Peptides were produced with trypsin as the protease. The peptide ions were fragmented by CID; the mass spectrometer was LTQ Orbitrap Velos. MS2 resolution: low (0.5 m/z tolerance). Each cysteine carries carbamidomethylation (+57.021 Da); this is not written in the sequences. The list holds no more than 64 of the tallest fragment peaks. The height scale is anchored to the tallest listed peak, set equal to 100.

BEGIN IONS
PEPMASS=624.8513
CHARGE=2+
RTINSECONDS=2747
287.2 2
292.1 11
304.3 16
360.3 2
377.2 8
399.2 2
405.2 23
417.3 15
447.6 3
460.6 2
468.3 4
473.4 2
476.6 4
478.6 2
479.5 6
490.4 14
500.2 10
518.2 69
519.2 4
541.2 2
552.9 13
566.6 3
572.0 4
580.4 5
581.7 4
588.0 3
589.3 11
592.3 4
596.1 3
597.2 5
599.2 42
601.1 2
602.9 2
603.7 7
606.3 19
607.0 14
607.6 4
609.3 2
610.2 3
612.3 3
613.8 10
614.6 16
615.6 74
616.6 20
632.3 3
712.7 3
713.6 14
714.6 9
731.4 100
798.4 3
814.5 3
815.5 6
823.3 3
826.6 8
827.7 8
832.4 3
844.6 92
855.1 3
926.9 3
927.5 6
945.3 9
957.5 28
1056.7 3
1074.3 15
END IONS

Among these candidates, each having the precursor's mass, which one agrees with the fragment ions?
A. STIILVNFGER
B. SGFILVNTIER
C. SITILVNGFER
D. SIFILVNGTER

The answer is B.

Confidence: 99%
Ion assignments:
y(2)-NH3: 287.2
b(3): 292.1
y(2): 304.3
a(4): 377.2
y(3)-H2O: 399.2
b(4): 405.2
y(3): 417.3
b(5)-H2O or y(4)-H2O: 500.2
y(4) or b(5): 518.2
y(9)++: 552.9
precursor-H2O++: 615.6
y(5): 632.3
y(6): 731.4
b(8)-H2O: 814.5
b(8)-NH3: 815.5
b(8): 832.4
y(7): 844.6
b(9)-H2O: 927.5
y(8): 957.5